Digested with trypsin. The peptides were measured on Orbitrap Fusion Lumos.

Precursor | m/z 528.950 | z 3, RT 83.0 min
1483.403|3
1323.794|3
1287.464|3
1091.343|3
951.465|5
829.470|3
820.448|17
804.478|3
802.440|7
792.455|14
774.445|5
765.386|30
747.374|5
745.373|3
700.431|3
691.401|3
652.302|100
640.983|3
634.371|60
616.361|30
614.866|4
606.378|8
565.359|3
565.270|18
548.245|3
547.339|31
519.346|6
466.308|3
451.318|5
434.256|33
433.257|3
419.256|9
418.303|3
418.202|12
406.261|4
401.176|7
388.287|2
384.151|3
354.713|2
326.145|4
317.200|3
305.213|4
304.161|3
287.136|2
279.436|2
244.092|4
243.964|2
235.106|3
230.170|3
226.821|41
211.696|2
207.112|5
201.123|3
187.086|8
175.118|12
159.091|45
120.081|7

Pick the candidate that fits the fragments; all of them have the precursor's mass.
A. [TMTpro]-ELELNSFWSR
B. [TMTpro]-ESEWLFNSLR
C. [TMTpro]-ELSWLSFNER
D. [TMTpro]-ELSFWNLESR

C, peptide [TMTpro]-ELSWLSFNER.

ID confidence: 99%
Peak identities:
652.302  y5+
634.371  b3+
159.091  imm W
434.256  b1+
547.339  b2+
765.386  y6+
616.361  b3-H2O+
565.270  y4+
820.448  b4+
792.455  a4+
418.202  y3+
175.118  y1+
606.378  a3+
802.440  b4-H2O+
120.081  imm F
401.176  y3-NH3+
519.346  a2+
951.465  y7+
207.112  int SF-CO
747.374  y6-H2O+
406.261  a1+
244.092  int NE
305.213  intact tag
235.106  int SF
548.245  y4-NH3+
201.123  int LS
304.161  y2+
287.136  y2-NH3+